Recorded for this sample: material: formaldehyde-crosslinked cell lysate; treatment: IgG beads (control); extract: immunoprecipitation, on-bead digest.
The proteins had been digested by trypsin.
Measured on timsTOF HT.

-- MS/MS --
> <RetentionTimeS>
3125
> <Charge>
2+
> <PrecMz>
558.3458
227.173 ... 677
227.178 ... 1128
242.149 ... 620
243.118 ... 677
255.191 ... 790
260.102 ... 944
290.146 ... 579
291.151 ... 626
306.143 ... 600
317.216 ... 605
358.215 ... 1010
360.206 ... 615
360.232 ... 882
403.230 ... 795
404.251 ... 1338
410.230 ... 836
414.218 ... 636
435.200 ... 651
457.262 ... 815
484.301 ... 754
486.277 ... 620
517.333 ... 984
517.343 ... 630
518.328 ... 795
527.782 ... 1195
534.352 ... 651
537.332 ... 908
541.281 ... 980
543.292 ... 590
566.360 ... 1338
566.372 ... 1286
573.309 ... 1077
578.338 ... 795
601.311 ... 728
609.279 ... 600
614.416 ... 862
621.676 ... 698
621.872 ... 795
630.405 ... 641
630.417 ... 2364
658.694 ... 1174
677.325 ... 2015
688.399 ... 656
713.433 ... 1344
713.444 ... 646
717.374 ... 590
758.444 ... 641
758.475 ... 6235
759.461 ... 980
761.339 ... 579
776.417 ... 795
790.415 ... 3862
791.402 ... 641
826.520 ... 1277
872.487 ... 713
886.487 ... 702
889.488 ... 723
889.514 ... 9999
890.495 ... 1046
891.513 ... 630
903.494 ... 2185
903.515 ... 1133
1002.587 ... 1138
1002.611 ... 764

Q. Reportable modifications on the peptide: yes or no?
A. No reportable modification.

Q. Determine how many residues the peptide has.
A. 10 residues.

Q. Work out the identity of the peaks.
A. 317.22 = y3, 404.25 = y4, 517.33 = y5, 630.42 = y6, 758.48 = y7, 889.51 = y8, 1002.61 = y9, 227.17 = b2, 358.22 = b3, 486.28 = b4, 872.49 = y8-NH3

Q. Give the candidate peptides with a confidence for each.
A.
1. IIMQLLSVAK	confident